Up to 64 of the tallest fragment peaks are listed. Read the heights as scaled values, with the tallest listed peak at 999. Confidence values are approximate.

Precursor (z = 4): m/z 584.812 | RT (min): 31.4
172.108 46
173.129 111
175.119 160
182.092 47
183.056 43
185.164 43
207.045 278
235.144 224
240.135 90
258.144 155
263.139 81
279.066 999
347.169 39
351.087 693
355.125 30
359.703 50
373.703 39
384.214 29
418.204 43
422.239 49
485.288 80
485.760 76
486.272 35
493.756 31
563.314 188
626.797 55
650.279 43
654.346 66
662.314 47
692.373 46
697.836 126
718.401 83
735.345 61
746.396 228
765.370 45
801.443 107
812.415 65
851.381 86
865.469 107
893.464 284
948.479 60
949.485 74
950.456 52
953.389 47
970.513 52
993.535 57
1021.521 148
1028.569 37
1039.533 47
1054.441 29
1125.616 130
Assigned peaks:
- y21+++, 746.40
- a2, 235.14
- y10++, 563.31
- y1, 175.12
- y10, 1125.62
- y6, 801.44
- b2, 263.14
- y19+++, 654.35
- y16++, 812.42
- y9, 1028.57
- y8++, 486.27
Best match: VYIVTHGGGQQAPGAVTKPYHR - good, 90%
Modified residues: none
Chemical formula: C105H162N32O29
Bonds covered: 9 of 21
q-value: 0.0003
Species: Mus musculus
Residues the ladder does not order: V4-H6, G7-A12, A15-V16, T17-H21

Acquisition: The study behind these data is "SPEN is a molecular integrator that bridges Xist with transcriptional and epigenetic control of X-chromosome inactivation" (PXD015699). The sample was obtained from Mus musculus. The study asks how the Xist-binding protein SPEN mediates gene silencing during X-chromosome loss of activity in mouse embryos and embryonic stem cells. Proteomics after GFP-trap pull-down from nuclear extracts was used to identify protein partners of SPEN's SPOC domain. Recorded for this sample: material: nuclear extract; extract: GFP-trap immunoprecipitate. The sample was digested using trypsin. These are HCD spectra acquired on Q Exactive HF-X.